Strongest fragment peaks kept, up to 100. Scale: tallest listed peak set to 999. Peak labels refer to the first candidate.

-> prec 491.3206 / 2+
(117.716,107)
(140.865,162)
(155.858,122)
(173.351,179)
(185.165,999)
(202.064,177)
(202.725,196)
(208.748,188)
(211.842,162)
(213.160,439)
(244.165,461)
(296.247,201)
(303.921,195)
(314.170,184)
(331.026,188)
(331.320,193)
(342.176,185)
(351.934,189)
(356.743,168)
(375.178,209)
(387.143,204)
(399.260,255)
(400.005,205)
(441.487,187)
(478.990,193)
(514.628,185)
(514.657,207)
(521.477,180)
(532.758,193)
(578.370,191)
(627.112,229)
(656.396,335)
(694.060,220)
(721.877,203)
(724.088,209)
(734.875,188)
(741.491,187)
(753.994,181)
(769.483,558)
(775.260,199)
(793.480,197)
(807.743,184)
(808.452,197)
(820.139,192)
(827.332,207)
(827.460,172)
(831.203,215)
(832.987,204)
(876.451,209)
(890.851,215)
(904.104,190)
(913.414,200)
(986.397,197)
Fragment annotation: y2 +PK 244.165, y6 656.396, y7 +L 769.483, b2 +LV 213.160, a2 185.165, int ALE 314.170
Top hit: LVLALEVPK (90%)
PTMs: none; Calculated mass: 980.6270 Da; Error: -0.4 ppm; Bonds covered: 3 of 8; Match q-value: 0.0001; Source protein: Dynein-1-beta heavy chain, flagellar inner arm I1 complex (DHC10, Q9MBF8); Measured neutral mass: 980.627 Da

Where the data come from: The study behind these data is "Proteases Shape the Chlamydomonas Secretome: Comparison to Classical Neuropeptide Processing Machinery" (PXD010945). The sample was prepared from Chlamydomonas reinhardtii. The sample: material: soluble secretome of mating gametes; extract: SDS-PAGE gel slice, tryptic digest. Digestion enzyme: trypsin. These spectra were measured on Orbitrap Fusion.